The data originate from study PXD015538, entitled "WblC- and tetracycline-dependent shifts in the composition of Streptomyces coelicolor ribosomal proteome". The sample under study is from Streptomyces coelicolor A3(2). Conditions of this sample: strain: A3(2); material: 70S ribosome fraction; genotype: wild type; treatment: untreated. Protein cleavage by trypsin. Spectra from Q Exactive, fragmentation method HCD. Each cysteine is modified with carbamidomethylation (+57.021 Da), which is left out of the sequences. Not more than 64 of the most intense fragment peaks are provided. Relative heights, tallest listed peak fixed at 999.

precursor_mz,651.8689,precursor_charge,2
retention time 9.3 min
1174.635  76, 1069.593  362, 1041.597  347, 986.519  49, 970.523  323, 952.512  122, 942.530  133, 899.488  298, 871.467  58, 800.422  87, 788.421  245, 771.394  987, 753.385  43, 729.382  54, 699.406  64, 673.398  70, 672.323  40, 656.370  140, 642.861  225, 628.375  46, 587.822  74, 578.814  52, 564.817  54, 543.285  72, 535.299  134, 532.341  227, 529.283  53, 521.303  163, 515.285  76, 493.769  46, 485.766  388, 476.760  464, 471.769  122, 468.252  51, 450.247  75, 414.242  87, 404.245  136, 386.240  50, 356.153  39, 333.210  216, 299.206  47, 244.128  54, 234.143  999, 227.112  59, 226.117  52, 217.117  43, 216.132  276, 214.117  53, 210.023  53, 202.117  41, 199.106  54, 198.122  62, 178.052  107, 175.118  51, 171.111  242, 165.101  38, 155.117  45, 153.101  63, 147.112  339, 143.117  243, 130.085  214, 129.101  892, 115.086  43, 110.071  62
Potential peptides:
* VASRELDKAVSK (confidence 99%)
Mass error: -5.4 ppm; Share of listed intensity explained: 80%; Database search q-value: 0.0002; Precursor neutral mass: 1301.723 Da; Residues whose order the peaks leave open: V1-A2, S3-R4
Marked peaks: 234.143 y_2, 771.394 b_7, 129.101 y_1-H2O, 476.760 b_9-H2O^2, 485.766 b_9^2, 1069.593 b_10, 1041.597 a_10, 147.112 y_1, 970.523 b_9, 899.488 b_8, 216.132 y_2-H2O, 143.117 a_2, 171.111 b_2, 532.341 y_5, 642.861 p-H2O^2, 333.210 y_3, 130.085 y_1-NH3, 656.370 b_6, 404.245 y_4, 535.299 b_10^2, 942.530 a_9, 952.512 b_9-H2O, 414.242 b_4, 515.285 a_5, 450.247 b_8^2, 543.285 b_5, 153.101 b_2-H2O, 244.128 int(DK), 578.814 b_11^2, 386.240 y_4-H2O, 299.206 int(KAV), 628.375 a_6, 217.117 y_2-NH3, 753.385 b_7-H2O